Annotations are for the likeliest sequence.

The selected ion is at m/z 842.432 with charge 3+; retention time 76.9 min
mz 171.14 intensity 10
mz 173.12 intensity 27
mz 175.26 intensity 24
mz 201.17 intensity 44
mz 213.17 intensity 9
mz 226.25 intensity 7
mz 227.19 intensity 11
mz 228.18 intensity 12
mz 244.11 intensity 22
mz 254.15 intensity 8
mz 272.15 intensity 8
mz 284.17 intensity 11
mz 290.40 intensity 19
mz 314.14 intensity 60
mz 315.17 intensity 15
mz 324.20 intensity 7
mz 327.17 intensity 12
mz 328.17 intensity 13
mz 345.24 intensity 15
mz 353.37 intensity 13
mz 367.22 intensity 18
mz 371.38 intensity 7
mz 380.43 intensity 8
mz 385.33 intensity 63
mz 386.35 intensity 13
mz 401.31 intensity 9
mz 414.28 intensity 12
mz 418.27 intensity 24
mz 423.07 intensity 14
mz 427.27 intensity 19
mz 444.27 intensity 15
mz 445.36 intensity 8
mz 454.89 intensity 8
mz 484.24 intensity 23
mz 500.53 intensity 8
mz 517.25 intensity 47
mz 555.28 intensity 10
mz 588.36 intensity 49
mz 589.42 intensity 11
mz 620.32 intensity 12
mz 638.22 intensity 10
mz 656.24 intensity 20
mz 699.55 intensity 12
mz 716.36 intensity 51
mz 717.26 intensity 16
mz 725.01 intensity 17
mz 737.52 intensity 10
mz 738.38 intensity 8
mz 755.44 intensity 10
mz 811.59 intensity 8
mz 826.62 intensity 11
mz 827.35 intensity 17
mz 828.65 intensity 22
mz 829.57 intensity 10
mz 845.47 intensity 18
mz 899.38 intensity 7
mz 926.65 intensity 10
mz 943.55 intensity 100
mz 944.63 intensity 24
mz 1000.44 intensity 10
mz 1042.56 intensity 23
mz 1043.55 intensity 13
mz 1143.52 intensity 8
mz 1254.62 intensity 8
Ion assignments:
175.26	y1 +R
290.40	y2 +D
418.27	y3 +Q
517.25	y4 +V
588.36	y5 +A
716.36	y6 +Q
943.55	y8 +VQ
1042.56	y9 +V
1143.52	y10 +T
201.17	b2 +SI
314.14	b3 +L
385.33	b4 +A
484.24	b5 +V
699.55	b7 +TN
828.65	b8 +E
1254.62	b12
272.15	y2-18
401.31	y3-17
827.35	y7-17
367.22	b4-18
173.12	a2
386.35	b4 isotope
589.42	y5 isotope
717.26	y6 isotope
829.57	b8 isotope
944.63	y8 isotope
1043.55	y9 isotope
Rank 1: SILAVTNEPDVDQTVVQQAVQDR
Confidence: 99%
Alternatives: none in contention
Chemical formula: C106H177N31O40; Calculated mass: 2524.2769 Da; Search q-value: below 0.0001; Order not fixed by the main ion series: S1-I2, T6-N7, P9-D12, V16-Q17

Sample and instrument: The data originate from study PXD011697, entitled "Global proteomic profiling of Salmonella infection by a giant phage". The sample: organism: Salmonella enterica serovar Typhimurium; material: cells; medium: M9CA medium with glucose. Cleaved with trypsin. Note that the instrument was Orbitrap Fusion Lumos. Fragment m/z values are accurate only to about 0.5.